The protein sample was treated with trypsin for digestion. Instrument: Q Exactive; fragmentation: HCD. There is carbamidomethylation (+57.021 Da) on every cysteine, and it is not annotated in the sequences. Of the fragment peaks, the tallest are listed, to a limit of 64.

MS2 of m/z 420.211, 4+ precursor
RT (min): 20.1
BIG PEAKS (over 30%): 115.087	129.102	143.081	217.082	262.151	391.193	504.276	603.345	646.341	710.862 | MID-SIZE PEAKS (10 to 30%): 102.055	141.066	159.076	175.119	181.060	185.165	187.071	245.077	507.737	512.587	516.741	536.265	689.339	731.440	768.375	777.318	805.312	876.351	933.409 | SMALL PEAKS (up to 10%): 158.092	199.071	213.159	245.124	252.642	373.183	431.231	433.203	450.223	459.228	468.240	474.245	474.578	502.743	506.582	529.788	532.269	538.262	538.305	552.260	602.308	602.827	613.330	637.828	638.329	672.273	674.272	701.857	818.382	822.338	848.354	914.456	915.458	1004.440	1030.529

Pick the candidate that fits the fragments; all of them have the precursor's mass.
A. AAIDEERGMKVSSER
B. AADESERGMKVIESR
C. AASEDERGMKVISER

Answer: B (AADESERGMKVIESR).

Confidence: 99%
Fragment matches: 175.119 -> y1, 262.151 -> y2, 391.193 -> y3, 504.276 -> y4, 252.642 -> y4²⁺, 603.345 -> y5, 731.440 -> y6, 538.305 -> y9²⁺, 602.827 -> y10²⁺, 646.341 -> y11²⁺, 431.231 -> y11³⁺, 710.862 -> y12²⁺, 474.245 -> y12³⁺, 768.375 -> y13²⁺, 512.587 -> y13³⁺, 536.265 -> y14³⁺, 143.081 -> b2, 158.092 -> y1-NH3, 245.124 -> y2-NH3, 373.183 -> y3-H2O, 529.788 -> y9-NH3²⁺, 637.828 -> y11-NH3²⁺, 701.857 -> y12-H2O²⁺, 115.087 -> a2, 159.076 -> internal AD-CO, 185.165 -> internal VI-CO, 187.071 -> internal AD, 199.071 -> internal ES-H2O, 213.159 -> internal VI, 217.082 -> internal ES, 245.077 -> internal DE, 102.055 -> E immonium, 474.578 -> y12³⁺ M+1, 638.329 -> y11-NH3²⁺ M+1